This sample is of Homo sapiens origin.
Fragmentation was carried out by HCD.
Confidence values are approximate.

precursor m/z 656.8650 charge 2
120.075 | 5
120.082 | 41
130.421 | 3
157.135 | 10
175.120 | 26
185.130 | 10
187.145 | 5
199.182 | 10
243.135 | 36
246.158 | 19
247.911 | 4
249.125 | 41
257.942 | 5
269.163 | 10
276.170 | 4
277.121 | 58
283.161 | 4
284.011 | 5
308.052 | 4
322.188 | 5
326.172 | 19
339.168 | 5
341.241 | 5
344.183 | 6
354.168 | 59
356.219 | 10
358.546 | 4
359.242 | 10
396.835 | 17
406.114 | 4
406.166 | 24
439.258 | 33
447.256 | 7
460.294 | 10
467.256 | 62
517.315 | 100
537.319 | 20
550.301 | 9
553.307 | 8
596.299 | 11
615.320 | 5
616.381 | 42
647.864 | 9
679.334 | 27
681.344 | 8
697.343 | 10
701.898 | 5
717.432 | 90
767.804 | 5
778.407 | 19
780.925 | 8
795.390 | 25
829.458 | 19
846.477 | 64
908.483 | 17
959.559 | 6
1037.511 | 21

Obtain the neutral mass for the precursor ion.
Mass (neutral) 1311.715 Da, computed as (m/z − 1.00728) × 2.

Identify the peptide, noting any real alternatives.
1. [Gln->pyro-Glu]-QELLETVGTLAR (confidence 99%)

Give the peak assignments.
517.32	y5
717.43	y7
846.48	y8
467.26	b4
354.17	b3
616.38	y6
243.14	internal-EL
439.26	a4
679.33	b6-H2O
175.12	y1
326.17	a3
246.16	y2
829.46	y8-NH3
778.41	b7-H2O
596.30	b5
356.22	internal-ELL
157.14	internal-LA-CO
697.34	b6
359.24	y3
460.29	y4
185.13	internal-LA
647.86	precursor-H2O 2+
959.56	y9
344.18	internal-LET

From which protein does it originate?
BPI fold-containing family B member 3 (BPIFB3, P59826), residues 18 to 29.